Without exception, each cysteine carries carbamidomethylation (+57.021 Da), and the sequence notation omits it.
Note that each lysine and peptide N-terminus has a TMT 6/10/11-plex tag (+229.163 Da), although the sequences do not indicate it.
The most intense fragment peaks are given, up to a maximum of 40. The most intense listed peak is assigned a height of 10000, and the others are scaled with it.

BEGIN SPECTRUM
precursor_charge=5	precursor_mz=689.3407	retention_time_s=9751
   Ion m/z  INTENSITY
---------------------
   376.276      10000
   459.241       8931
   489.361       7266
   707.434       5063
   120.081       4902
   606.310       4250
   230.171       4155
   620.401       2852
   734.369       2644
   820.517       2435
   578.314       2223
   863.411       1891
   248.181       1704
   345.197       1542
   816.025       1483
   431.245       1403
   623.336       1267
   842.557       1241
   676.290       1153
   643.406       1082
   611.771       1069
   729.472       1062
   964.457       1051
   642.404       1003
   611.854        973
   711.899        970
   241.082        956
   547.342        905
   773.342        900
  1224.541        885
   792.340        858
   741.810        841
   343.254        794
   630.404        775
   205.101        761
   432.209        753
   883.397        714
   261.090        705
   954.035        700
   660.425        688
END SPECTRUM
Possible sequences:
1. DNFQETMEAM(+15.99)HIMGFSHEEILSMLK	tentative, 45%
2. DNFQETMEAMHIM(+15.99)GFSHEEILSMLK	tentative, 40%
3. DNFQETM(+15.99)EAMHIMGFSHEEILSMLK	speculative, 5%
From protein: Myosin-10 (MYH10, P35580)
Position in protein: 324-348
Organism: Homo sapiens
Precursor neutral mass: 3441.667 Da
Peaks accounted for (first sequence): 120.08 = immonium F | 230.17 = tag ion | 261.09 = int. ME | 345.20 = b1 | 376.28 = y1 | 431.25 = a2 | 459.24 = b2 | 489.36 = y2 | 578.31 = a3 | 606.31 = b3 | 620.40 = y3 | 707.43 = y4 | 734.37 = b4 | 820.52 = y5 | 863.41 = b5 | 964.46 = b6 | 1224.54 = b8

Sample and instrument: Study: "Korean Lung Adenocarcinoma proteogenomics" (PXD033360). Derived from Homo sapiens. Conditions of this sample: material: lung tissue; clinical group: never-smoker lung adenocarcinoma without EGFR or ALK alteration; extract: tryptic peptides, high-pH reversed-phase fraction, global proteome; fraction: 1. Proteolysis: trypsin. Run on Q Exactive, fragmented with HCD.